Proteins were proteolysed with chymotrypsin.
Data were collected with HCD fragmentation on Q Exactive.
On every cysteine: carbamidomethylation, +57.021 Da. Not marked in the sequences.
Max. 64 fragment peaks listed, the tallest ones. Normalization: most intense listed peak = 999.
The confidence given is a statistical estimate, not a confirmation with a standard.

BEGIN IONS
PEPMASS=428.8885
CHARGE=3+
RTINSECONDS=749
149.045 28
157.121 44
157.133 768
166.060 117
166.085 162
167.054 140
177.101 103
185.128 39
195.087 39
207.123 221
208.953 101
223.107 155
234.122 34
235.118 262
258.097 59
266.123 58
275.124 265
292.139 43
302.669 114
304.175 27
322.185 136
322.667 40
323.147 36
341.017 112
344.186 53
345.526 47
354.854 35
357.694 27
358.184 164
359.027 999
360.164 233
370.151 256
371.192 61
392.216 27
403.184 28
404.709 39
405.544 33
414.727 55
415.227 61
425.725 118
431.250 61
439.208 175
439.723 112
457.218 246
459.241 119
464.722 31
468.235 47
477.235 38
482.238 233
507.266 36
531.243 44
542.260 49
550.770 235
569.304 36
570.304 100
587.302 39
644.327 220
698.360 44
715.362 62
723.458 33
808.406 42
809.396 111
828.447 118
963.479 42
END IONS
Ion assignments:
y1+	166.09
y2+	223.11
y3+	360.16
y4+	457.22
y5+	570.30
y6+	698.36
y8+	963.48
y8++	482.24
y9++	550.77
b2+	185.13
b3+	322.19
b4+	459.24
b5+	587.30
b6+	715.36
b6++	358.18
b7+	828.45
b7++	414.73
y4-H2O+	439.21
y7-NH3+	809.40
y9-NH3++	542.26
b3-H2O+	304.18
a2+	157.13
a4+	431.25
HG internal	195.09
PH-CO internal	207.12
PH internal	235.12
HQ internal	266.12
HH internal	275.12
PHG internal	292.14
HHQ internal	403.18
HQQL internal	507.27
HHQQ internal	531.24
Interpretation: AIHHQQLPHGF [high, 99%]
Modifications: none
Molecular formula: C59H85N19O14
Error: -6.7 ppm
Bonds covered: 9 of 10
Measured neutral mass: 1283.644 Da
Residues whose order the peaks leave open: A1-I2